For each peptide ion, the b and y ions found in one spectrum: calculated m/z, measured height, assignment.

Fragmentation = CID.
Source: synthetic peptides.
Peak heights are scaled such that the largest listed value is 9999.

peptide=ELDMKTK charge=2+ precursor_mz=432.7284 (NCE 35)
147.11  1111 = y_1
243.13  1472 = b_2
248.16  2346 = y_2
254.15  1232 = y_4^2+
309.15  281 = b_5^2+
311.67  1678 = y_5^2+
358.16  2250 = b_3
368.21  5849 = y_6^2+
376.26  3259 = y_3
489.20  858 = b_4
507.30  7231 = y_4
617.30  548 = b_5
622.32  9999 = y_5
718.34  2170 = b_6
735.41  729 = y_6

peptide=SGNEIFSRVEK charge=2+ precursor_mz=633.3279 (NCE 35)
259.10  490 = b_3
276.16  518 = y_2
375.22  546 = y_3
383.22  48 = y_6^2+
388.15  2314 = b_4
439.76  333 = y_7^2+
446.22  197 = b_8^2+
495.75  359 = b_9^2+
501.23  897 = b_5
504.28  643 = y_8^2+
531.32  1060 = y_4
560.28  330 = b_10^2+
561.30  2040 = y_9^2+
589.81  954 = y_10^2+
618.36  3291 = y_5
648.30  162 = b_6
735.33  103 = b_7
765.43  9999 = y_6
878.51  4604 = y_7
891.43  1468 = b_8
990.50  2832 = b_9
1007.55  890 = y_8
1119.54  4379 = b_10
1121.59  184 = y_9
1178.62  9 = y_10

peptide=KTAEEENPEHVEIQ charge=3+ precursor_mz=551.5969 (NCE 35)
230.15  18 = b_2
260.16  496 = y_2
280.14  3 = b_5^2+
301.19  26 = b_3
313.17  9 = y_5^2+
344.66  36 = b_6^2+
377.69  6 = y_6^2+
389.20  18 = y_3
401.68  351 = b_7^2+
426.22  327 = y_7^2+
430.23  58 = b_4
450.21  36 = b_8^2+
483.24  145 = y_8^2+
488.27  59 = y_4
514.73  94 = b_9^2+
559.27  66 = b_5
583.26  125 = b_10^2+
612.28  65 = y_10^2+
625.33  54 = y_5
632.79  374 = b_11^2+
688.31  400 = b_6
697.32  5703 = b_12^2+
712.32  26 = y_12^2+
753.86  6913 = b_13^2+
754.37  9999 = y_6
762.84  455 = y_13^2+
802.36  343 = b_7
851.43  186 = y_7
899.41  6 = b_8
965.47  18 = y_8
1028.45  5 = b_9
1165.51  3 = b_10
1264.58  2 = b_11
1393.62  1 = b_12